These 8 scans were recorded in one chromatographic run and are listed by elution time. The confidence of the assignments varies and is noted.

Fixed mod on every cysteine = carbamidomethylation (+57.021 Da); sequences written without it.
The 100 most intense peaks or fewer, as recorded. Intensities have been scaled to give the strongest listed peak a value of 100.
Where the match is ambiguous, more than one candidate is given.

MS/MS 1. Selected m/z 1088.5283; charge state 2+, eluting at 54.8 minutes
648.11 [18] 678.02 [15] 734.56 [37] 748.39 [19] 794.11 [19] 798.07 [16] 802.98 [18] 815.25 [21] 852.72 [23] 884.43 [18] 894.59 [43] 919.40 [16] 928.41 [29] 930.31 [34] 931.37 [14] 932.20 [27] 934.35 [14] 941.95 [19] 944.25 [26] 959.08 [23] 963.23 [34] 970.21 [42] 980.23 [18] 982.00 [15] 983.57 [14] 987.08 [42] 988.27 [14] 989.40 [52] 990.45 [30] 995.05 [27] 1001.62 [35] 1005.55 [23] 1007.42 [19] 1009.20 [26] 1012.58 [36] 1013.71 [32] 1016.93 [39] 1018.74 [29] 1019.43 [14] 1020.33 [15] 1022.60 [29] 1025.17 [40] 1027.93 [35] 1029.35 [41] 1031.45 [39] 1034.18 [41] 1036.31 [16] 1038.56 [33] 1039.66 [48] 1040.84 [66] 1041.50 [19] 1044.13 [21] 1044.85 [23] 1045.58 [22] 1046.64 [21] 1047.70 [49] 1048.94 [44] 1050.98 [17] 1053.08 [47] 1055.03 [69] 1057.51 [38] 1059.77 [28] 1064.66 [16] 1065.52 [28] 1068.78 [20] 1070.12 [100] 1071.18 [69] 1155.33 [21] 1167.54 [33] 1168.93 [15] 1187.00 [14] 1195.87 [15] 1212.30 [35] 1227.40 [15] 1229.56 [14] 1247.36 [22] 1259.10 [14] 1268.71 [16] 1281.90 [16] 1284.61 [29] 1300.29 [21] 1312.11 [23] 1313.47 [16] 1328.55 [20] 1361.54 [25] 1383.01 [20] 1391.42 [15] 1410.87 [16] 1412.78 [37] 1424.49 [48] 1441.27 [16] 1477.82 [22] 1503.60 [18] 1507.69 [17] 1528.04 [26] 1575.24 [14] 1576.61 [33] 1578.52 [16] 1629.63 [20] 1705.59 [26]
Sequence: AGLGTAESQN[+0.9840]SGLGGQLSEVSGR
ID confidence: less likely
Assigned peaks: 989.40 y10, 1053.08 y22^2+, 930.31 b10, 1576.61 y16, 990.45 y10 13C, 1284.61 b15-NH3, 1361.54 y14, 815.25 b9, 1629.63 b18, 931.37 b10 13C

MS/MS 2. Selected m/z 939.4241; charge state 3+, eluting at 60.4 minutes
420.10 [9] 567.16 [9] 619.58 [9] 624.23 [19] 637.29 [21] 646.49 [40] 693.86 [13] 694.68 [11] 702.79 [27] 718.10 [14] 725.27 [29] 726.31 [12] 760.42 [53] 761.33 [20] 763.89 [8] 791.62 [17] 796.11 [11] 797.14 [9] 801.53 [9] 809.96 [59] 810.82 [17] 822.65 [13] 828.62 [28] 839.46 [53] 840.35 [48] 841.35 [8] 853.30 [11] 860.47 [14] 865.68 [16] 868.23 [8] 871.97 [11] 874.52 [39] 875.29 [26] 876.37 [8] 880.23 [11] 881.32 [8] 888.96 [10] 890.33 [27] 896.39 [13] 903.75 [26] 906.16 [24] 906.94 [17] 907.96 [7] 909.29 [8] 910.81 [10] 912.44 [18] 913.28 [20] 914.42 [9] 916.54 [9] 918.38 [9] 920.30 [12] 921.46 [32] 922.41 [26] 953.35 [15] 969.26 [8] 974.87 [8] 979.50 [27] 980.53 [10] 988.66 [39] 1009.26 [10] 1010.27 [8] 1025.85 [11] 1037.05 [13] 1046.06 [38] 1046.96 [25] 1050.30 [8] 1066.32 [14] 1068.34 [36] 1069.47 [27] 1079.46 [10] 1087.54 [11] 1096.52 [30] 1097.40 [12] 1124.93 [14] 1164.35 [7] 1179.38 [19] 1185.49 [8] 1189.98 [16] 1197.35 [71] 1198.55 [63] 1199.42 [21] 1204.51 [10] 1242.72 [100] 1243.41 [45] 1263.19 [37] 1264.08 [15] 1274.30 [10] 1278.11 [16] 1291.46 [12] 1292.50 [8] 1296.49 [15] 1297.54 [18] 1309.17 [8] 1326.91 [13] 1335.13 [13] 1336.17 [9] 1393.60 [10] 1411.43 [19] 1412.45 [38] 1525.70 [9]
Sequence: TPGATGHEEEGPQLDVEDLN[+0.9840]TGFEGSK selected as M+1
ID confidence: highly likely
Assigned peaks: 1197.35 y11, 809.96 b16^2+, 760.42 b15^2+, 646.49 b13^2+, 988.66 b19^2+, 874.52 b17^2+, 1046.06 b20^2+, 1263.19 b24^2+, 1068.34 y10, 1096.52 b21^2+, 725.27 y7, 702.79 b14^2+, 1069.47 y10 13C, 903.75 y17^2+, 624.23 y6, 1411.43 y13, 1179.38 y11-H2O, 953.35 y9, 1296.49 y12, 1066.32 b11, 1124.93 b22^2+, 1335.13 b26^2+, 726.31 y7 13C, 1291.46 b13 or b25^2+, 880.23 b9, 1009.26 b10, 567.16 y5, 420.10 y4, 1309.17 y25^2+, 881.32 b9 13C, 1010.27 b10 13C

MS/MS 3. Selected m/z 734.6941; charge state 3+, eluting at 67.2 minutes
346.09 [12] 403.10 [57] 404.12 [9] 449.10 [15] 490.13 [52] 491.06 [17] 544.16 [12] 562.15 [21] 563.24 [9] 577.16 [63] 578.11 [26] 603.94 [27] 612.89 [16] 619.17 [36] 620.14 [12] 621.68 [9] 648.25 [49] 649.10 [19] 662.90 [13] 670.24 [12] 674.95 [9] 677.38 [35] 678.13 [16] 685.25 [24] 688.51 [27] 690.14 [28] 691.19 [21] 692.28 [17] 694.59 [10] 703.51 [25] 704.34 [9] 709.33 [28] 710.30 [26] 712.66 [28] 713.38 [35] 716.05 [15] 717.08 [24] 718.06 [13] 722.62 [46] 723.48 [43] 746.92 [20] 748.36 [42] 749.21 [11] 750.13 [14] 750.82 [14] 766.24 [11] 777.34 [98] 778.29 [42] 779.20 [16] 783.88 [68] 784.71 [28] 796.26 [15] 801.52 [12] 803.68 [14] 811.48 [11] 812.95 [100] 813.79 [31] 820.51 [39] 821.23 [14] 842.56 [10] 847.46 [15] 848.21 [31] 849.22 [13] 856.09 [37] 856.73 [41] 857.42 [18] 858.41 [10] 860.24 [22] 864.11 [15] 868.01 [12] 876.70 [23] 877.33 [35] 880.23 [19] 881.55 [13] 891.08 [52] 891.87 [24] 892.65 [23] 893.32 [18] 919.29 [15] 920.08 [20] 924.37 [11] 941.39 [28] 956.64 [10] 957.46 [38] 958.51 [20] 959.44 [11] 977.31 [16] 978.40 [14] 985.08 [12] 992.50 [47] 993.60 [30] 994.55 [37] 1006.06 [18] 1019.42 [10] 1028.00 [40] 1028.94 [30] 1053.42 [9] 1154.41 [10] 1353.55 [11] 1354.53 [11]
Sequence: TLAYLFSGAQTAEAEASSGGAAK selected as M+1
ID confidence: highly likely
Assigned peaks: 812.95 b16^2+, 777.34 y9 or b15^2+, 577.16 y7, 403.10 y5, 490.13 y6, 648.25 y8, 992.50 b21^2+, 856.73 b17^2+, 1028.00 b22^2+, 820.51 y18^2+, 677.38 b13^2+, 877.33 y19^2+, 848.21 y10, 712.66 b14^2+, 709.33 b6, 578.11 y7 13C, 703.51 y16^2+, 562.15 b5, 746.92 y17^2+, 649.10 y8 13C, 491.06 y6 13C, 977.31 y11, 612.89 b12^2+, 449.10 b4, 847.46 b17-H2O^2+, 796.26 b7, 849.22 y10 13C, 544.16 b5-H2O, 346.09 y4, 924.37 b9, 1353.55 b13, 1354.53 b13 13C, 404.12 y5 13C, 563.24 b5 13C, 674.95 y15^2+

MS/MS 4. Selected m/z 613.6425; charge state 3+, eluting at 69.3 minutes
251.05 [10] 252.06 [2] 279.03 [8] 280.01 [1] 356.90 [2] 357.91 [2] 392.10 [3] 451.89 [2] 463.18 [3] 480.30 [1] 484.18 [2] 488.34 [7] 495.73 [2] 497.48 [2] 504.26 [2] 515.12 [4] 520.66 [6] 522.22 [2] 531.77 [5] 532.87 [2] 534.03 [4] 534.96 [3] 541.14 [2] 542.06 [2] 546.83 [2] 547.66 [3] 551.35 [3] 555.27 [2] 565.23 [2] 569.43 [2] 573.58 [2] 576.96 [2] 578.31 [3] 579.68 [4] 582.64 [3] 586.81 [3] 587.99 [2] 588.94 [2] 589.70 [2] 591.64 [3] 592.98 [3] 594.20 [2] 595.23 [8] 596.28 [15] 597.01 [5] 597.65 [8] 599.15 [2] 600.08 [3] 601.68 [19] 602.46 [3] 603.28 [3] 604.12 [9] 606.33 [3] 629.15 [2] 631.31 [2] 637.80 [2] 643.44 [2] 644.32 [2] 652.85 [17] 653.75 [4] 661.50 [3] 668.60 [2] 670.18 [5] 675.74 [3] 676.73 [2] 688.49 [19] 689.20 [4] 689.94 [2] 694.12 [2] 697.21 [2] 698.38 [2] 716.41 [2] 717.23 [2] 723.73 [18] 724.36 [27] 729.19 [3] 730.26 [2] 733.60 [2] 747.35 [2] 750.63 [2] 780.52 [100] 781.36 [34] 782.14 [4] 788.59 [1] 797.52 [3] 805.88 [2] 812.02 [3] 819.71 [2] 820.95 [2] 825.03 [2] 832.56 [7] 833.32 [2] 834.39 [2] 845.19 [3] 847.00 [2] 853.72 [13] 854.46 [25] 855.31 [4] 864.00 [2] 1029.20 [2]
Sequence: MFLAALESSLDREAER selected as M+1
ID confidence: highly likely
Assigned peaks: 780.52 y14^2+, 724.36 y13^2+, 688.49 y12^2+, 652.85 y11^2+, 596.28 y10^2+, 853.72 y15^2+, 251.05 a2, 279.03 b2, 488.34 y8^2+, 531.77 y9^2+, 463.18 b4

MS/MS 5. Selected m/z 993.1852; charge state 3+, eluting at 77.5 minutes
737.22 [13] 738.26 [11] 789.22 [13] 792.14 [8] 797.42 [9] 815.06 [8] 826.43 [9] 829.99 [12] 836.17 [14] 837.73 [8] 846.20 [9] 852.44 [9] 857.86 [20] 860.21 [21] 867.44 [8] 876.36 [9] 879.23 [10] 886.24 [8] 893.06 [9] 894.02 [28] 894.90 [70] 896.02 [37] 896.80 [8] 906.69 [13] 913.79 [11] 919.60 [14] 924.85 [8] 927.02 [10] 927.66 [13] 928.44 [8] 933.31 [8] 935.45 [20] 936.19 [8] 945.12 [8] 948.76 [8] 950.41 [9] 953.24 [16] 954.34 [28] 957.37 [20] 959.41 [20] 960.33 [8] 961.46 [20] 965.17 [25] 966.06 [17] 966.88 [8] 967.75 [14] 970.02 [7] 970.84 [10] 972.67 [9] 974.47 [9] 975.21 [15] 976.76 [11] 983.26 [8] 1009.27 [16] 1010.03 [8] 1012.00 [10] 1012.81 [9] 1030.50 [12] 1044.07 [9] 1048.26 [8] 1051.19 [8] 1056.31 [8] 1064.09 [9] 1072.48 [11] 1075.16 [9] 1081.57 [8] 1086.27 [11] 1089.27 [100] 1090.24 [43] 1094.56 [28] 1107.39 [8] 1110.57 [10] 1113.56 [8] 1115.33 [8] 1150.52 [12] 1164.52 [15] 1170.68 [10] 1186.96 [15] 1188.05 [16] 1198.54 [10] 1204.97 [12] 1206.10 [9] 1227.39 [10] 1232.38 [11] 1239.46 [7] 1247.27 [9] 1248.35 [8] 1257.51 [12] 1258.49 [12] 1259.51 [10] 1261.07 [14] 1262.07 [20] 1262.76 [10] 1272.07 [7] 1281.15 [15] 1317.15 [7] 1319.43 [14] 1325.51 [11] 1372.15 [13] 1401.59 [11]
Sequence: SHNTEPGLVLTLGQGDVGQ[+0.9840]LGLGESVLER selected as M+1
ID confidence: less likely
Next best: SHNTEPGLVLTLGQ[+0.9840]GDVGQLGLGESVLER selected as M+1 (less likely)
Assigned peaks (top candidate): 1094.56 b22^2+, 965.17 y19^2+, 959.41 y9, 857.86 y17^2+, 935.45 b9, 836.17 b8, 789.22 y7, 1258.49 y12, 1072.48 y10, 1401.59 b28^2+, 1259.51 y12 13C, 960.33 y9 13C

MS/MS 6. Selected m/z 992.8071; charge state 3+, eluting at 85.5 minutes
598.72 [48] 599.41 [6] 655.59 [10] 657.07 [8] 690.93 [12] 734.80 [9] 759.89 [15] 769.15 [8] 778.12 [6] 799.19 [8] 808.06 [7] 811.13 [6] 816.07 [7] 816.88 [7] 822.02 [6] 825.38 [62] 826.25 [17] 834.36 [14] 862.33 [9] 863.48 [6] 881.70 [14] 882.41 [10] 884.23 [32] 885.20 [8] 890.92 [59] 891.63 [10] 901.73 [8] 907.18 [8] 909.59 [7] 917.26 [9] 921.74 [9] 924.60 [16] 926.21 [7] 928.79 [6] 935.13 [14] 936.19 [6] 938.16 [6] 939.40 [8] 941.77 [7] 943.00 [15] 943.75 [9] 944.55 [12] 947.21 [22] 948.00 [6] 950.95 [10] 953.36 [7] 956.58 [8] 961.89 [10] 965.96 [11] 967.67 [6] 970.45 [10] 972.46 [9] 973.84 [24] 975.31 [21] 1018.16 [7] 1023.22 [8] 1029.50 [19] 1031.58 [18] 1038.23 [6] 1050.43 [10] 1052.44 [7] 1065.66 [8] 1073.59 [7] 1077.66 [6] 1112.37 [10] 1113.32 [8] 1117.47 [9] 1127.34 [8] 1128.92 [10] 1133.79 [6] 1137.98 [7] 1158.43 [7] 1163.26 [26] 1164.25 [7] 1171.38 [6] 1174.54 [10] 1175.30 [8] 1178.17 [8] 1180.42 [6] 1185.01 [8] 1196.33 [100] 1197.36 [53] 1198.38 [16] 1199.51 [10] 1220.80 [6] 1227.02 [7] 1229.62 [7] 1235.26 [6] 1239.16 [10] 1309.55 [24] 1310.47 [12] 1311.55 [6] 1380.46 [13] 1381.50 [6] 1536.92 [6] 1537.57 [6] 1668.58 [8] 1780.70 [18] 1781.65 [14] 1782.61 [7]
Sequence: VTATYNQSPASFLSSILPSQPDYCN[+0.9840]SK
ID confidence: more likely than not
Next best: VTATYNQSPASFLSSILPSQ[+0.9840]PDYCNSK (less likely)
The fragments leave the site open.
Assigned peaks (top candidate): 1196.33 y10, 825.38 b16-H2O^2+, 890.92 b17^2+, 1197.36 y10 13C, 598.72 y10^2+, 884.23 y7, 1309.55 y11, 973.84 b19-H2O^2+, 1780.70 b17, 834.36 b16^2+, 1781.65 b17 13C, 1380.46 b13, 1310.47 y11 13C, 690.93 b13^2+, 972.46 y17^2+, 885.20 y7 13C, 799.19 y14^2+, 939.40 b18^2+, 1381.50 b13 13C, 928.79 y16^2+, 1537.57 b15-NH3

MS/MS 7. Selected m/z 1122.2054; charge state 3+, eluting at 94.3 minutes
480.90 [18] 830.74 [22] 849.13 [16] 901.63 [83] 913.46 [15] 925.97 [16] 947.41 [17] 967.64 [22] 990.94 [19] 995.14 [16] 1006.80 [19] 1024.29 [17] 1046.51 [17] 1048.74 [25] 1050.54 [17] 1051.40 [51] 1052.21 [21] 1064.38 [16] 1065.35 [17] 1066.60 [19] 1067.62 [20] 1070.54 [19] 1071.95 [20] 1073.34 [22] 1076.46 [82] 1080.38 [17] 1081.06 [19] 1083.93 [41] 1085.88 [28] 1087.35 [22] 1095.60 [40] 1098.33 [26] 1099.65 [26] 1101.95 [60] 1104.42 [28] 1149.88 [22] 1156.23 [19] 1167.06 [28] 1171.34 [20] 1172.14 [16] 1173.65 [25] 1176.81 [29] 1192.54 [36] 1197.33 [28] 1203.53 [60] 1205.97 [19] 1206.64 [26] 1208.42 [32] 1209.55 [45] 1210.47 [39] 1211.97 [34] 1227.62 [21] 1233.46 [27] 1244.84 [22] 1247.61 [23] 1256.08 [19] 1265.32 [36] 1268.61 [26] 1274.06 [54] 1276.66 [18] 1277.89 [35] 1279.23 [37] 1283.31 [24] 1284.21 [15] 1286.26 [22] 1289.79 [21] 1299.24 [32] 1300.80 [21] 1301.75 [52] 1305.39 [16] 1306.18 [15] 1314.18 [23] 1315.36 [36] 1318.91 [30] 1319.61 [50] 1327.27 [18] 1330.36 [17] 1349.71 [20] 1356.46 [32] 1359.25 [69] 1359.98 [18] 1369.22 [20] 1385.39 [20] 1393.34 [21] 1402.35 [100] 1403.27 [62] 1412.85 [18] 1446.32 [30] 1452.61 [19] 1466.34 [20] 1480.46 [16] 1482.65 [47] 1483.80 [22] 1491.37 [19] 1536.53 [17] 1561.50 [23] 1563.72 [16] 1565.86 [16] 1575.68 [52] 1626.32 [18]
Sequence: LTDACSGLQ[+0.9840]GFLIFHSFGGGTGSGFTSLLMER
ID confidence: more likely than not
Assigned peaks: 1359.25 y26^2+, 1274.06 y24^2+, 1575.68 y30^2+, 1051.40 y20^2+, 1482.65 y28^2+, 1209.55 y23^2+, 1247.61 b12-NH3, 1626.32 y31^2+, 1412.85 y14, 947.41 b9

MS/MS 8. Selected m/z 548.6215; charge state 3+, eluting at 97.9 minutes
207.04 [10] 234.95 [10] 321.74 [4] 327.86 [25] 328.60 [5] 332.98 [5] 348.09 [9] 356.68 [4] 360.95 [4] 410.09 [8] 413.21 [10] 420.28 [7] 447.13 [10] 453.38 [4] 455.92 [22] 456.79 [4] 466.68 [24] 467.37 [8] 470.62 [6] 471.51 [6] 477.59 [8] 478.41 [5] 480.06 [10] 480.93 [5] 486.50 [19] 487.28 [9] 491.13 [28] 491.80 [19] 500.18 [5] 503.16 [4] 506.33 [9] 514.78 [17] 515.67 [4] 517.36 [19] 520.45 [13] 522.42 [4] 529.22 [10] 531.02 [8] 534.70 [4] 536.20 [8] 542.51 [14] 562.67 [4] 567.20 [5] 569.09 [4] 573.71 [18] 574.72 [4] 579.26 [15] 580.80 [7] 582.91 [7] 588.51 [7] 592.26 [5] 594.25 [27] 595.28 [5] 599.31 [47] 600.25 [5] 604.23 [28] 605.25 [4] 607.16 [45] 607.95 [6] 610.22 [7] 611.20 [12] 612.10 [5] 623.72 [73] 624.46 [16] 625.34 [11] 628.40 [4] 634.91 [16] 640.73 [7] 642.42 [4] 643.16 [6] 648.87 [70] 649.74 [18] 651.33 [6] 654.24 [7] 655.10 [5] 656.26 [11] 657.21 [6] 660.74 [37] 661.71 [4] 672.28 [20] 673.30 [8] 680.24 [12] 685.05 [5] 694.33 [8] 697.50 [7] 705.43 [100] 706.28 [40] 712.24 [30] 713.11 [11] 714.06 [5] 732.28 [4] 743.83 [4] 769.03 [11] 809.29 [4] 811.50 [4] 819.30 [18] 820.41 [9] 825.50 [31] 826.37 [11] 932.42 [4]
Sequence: PINFTVFLTMFGEK
ID confidence: almost certain
Precursor error: -0.1 ppm
Assigned peaks: 660.74 y11^2+, 825.50 y7, 712.24 y6, 594.25 y5-NH3, 466.68 b8^2+, 672.28 b6, 517.36 b9^2+, 819.30 b7, 611.20 y5, 656.26 b11^2+, 826.37 y7 13C, 713.11 y6 13C, 413.21 y7^2+, 480.06 y4, 820.41 b7 13C, 673.30 b6 13C, 595.28 y5-NH3 13C, 332.98 y3, 612.10 y5 13C, 932.42 b8

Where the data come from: The proteins were cleaved with trypsin. The experiment used CID for fragmentation. MS2 resolution: low (0.5 m/z tolerance).